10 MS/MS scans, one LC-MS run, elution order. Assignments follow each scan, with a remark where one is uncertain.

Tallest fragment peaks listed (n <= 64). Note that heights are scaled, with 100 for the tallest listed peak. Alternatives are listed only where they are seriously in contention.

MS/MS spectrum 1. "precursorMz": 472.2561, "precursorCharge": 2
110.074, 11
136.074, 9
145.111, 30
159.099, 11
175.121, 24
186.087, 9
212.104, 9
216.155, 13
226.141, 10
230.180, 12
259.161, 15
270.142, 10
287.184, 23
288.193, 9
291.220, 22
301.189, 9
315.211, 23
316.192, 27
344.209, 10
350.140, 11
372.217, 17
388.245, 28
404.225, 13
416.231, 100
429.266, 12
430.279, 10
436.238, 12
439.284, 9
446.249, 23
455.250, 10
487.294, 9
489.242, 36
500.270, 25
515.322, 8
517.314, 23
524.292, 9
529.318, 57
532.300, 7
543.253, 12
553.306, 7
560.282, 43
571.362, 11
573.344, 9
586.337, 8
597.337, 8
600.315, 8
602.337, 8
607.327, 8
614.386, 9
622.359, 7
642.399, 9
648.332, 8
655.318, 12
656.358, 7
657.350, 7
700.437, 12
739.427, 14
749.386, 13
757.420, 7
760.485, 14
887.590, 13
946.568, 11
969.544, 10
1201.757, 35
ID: unassigned

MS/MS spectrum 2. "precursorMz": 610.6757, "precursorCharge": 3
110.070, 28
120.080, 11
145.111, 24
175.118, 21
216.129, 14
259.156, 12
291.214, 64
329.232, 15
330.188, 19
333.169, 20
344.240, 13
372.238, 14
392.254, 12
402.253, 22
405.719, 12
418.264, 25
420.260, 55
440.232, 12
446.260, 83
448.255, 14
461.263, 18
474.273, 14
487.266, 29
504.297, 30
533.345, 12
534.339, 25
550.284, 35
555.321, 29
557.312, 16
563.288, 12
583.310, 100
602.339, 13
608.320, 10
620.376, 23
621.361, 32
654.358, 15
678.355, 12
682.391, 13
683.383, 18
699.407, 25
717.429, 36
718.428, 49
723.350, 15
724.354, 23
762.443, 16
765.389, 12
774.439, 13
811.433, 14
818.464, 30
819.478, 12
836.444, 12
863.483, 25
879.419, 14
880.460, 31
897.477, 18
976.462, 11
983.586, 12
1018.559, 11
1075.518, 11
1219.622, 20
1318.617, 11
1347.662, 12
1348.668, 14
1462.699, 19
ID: [iTRAQ4plex]-LSLLPSGEATVTATGIR, speculative
Annotated peaks:
- 175.118: y1+
- 259.156: y5++
- 678.355: y14-NH3++
- 699.407: y7-H2O+
- 717.429: y7+
- 818.464: y8+
- 1018.559: y10+

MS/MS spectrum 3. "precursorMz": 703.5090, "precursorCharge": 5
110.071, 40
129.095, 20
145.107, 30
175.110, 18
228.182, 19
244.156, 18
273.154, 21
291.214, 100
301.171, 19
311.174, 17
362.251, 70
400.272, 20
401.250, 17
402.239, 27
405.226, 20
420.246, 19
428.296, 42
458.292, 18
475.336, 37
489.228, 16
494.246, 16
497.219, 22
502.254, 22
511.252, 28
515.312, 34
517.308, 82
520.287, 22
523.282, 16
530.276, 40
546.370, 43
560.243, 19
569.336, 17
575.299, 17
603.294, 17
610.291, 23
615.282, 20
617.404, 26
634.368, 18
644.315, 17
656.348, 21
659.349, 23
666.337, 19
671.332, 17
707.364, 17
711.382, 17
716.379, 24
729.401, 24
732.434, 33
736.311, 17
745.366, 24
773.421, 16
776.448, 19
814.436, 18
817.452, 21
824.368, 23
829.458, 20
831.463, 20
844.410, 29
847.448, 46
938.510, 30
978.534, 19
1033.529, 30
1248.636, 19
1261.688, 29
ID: [iTRAQ4plex]-ISTHQTGELHHYRERWQYM[Oxidation]GC[Methylthio]M[Oxidation]WADR, speculative
Annotated peaks:
- 110.071: imm(H)
- 711.382: b5+
- 844.410: b13-NH3++
- 1248.636: b10+

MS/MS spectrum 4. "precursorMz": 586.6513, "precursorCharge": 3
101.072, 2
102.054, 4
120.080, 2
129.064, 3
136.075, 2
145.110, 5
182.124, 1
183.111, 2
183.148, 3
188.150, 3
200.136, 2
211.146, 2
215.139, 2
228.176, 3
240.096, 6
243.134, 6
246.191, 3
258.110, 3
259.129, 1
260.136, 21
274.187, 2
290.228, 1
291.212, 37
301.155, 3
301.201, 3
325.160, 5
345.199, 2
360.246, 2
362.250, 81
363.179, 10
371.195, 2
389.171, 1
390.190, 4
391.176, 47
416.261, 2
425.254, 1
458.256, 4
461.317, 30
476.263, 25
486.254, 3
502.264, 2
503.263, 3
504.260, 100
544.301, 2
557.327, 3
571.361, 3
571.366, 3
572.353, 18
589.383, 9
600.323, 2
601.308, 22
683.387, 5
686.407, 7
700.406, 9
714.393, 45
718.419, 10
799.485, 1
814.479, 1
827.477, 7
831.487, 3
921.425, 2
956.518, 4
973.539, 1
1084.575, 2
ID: [iTRAQ4plex]-DEMRRAQHGLQK[iTRAQ4plex] isolated at M+1, speculative; alternatively [iTRAQ4plex]-VTALC[Methylthio]AGDLGFSAAK[iTRAQ4plex], speculative
The fragments do not clearly separate these candidates.
Annotated peaks (first sequence):
- 101.072: imm(Q)
- 102.054: imm(E)
- 145.110: whole tag
- 260.136: b1+
- 274.187: y1-NH3+
- 291.212: y1+
- 389.171: b2+
- 571.366: y4-H2O+
- 572.353: y4-NH3+
- 589.383: y4+

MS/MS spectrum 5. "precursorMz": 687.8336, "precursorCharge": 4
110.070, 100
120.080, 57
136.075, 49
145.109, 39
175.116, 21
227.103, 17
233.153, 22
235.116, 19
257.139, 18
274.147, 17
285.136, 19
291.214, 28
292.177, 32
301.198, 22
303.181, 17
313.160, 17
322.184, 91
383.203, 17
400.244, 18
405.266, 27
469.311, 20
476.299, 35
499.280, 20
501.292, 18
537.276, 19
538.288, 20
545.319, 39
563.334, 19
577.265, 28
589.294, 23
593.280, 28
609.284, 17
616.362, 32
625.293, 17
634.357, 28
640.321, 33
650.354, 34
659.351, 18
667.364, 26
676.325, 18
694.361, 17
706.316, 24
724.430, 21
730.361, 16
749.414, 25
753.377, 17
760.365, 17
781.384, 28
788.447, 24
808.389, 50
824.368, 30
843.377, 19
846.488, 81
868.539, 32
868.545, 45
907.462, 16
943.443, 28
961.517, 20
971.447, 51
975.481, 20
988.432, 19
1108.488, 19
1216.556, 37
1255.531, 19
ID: no confident match

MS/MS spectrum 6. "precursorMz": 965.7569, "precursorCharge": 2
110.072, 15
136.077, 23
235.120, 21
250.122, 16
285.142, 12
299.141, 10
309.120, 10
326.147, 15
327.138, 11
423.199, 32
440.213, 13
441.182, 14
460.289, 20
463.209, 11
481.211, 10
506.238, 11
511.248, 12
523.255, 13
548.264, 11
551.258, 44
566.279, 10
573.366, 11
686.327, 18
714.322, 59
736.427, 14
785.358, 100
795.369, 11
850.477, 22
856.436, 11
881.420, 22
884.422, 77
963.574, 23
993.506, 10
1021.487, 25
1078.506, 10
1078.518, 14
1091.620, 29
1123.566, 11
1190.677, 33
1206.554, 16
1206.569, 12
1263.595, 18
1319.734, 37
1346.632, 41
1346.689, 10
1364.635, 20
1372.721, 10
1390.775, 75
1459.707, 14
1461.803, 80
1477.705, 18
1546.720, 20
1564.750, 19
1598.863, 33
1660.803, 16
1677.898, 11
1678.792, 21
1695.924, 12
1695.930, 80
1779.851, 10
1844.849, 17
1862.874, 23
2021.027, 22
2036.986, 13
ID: none found

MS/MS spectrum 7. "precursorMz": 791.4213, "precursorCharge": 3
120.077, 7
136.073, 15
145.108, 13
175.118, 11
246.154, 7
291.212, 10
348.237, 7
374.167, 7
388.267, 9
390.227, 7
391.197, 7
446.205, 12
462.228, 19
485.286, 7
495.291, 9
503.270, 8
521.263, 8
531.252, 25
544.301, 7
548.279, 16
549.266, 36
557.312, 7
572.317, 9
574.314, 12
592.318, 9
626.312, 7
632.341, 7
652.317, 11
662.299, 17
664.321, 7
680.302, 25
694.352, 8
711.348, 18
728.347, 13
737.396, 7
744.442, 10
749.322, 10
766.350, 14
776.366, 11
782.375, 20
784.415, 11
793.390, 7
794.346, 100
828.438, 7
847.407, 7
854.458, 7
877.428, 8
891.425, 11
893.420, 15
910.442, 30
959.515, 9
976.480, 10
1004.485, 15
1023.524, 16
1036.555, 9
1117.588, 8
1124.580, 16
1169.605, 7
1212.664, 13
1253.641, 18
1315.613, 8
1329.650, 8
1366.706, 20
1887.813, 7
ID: no reliable match

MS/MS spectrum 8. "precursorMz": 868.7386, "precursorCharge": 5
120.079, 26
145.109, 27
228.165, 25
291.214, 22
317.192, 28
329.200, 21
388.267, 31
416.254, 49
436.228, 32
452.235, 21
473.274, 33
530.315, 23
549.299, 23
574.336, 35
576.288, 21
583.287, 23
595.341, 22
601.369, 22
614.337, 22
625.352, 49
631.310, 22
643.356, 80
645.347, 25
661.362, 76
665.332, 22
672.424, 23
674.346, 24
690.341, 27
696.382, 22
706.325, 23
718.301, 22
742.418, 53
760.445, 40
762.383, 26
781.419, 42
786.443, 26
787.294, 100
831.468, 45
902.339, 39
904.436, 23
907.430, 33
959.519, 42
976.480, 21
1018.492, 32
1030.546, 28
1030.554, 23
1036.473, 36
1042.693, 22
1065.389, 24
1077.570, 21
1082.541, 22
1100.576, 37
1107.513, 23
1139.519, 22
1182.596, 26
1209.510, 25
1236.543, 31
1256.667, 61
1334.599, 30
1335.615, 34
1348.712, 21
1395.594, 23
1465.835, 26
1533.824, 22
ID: none found

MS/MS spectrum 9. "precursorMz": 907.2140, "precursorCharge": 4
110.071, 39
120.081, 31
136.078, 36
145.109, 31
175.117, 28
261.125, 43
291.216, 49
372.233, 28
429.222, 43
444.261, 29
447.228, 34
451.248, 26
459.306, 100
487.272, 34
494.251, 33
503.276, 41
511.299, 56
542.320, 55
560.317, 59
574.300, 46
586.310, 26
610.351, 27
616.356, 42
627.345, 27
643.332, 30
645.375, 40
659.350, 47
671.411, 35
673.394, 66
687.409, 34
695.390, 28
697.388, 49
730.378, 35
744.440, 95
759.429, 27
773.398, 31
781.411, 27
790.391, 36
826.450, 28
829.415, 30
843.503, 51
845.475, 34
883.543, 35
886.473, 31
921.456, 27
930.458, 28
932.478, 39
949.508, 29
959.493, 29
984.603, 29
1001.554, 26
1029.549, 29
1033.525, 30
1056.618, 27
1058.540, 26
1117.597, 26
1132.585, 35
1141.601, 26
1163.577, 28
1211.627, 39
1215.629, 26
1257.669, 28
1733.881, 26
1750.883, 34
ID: none found

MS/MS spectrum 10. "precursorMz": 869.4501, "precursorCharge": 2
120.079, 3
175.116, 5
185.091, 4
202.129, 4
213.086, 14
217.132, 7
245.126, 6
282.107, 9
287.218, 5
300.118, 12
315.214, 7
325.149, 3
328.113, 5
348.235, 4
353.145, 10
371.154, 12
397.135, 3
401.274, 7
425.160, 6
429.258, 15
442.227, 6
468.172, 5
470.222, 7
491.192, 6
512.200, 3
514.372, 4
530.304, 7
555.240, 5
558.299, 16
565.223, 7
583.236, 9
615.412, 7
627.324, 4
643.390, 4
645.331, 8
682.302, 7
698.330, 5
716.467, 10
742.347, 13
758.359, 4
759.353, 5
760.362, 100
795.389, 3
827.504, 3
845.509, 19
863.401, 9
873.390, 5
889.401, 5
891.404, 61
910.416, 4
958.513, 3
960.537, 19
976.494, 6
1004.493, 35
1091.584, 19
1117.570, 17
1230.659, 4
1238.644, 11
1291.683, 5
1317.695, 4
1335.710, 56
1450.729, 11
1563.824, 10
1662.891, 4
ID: not identified

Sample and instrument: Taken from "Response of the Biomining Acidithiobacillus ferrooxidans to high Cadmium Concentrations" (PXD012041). Derived from Acidithiobacillus ferrooxidans ATCC 53993. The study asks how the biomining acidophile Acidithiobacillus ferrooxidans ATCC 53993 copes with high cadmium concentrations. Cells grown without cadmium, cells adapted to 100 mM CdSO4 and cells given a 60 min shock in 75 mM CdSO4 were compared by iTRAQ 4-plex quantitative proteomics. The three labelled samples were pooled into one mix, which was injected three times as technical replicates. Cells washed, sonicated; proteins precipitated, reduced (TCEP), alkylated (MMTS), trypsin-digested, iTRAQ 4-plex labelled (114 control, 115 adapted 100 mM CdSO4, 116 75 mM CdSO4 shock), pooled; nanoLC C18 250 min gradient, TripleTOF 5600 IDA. Sample details: strain: ATCC 53993; material: cells; itraq mix: control (114), adapted to 100 mM CdSO4 (115), 60 min shock in 75 mM CdSO4 (116). Proteolytic enzyme: trypsin. Analysis was carried out on TripleTOF 5600.